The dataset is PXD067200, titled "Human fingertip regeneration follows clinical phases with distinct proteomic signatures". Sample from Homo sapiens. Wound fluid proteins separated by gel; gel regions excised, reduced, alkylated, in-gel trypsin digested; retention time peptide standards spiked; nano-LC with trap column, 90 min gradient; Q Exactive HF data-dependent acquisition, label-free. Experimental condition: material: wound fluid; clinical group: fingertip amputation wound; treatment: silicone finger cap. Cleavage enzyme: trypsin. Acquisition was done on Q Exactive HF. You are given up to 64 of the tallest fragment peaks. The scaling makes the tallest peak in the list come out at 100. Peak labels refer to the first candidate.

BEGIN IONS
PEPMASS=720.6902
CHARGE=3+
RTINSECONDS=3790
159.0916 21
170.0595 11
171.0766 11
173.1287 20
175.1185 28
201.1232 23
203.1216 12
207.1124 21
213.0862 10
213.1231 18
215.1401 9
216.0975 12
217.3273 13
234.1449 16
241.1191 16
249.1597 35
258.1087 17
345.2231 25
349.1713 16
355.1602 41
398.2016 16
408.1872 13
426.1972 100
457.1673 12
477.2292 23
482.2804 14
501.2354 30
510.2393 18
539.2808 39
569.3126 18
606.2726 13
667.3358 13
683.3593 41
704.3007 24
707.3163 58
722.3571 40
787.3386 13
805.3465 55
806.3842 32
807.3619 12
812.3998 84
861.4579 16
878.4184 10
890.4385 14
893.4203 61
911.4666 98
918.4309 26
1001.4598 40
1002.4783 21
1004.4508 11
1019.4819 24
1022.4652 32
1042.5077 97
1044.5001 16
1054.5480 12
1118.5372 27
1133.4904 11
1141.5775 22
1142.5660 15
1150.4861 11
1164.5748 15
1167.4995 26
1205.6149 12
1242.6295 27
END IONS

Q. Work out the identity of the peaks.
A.
- y1 +R, 175.12
- y3 +GL, 345.22
- y4 +H, 482.28
- y5 +S, 569.31
- y6 +N, 683.36
- y7 +E, 812.40
- y8 +V, 911.47
- y9 +M, 1042.51
- y10 +V, 1141.58
- y11 +T, 1242.63
- b6, 704.30
- b7 +T, 805.35
- b8 +I, 918.43
- b9 +T, 1019.48
- b9++, 510.24
- b10 +V, 1118.54
- b7-H2O, 787.34
- b9-H2O, 1001.46
- b9-H2O++, 501.24
- b10-CH4SO, 1054.55
- a8, 890.44
- int TV-CO, 173.13
- int TV, 201.12
- int TI, 215.14

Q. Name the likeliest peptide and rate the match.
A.
- M(+15.99)RPSTDTITVMVENSHGLR: almost certain, 99%

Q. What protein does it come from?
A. Complement C4-A (C4A, P0C0L4), residues 167 to 185; number of other genes with the same peptide: 1.

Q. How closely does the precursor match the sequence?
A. With a calculated m/z of 720.6894, the error comes to +1.1 ppm.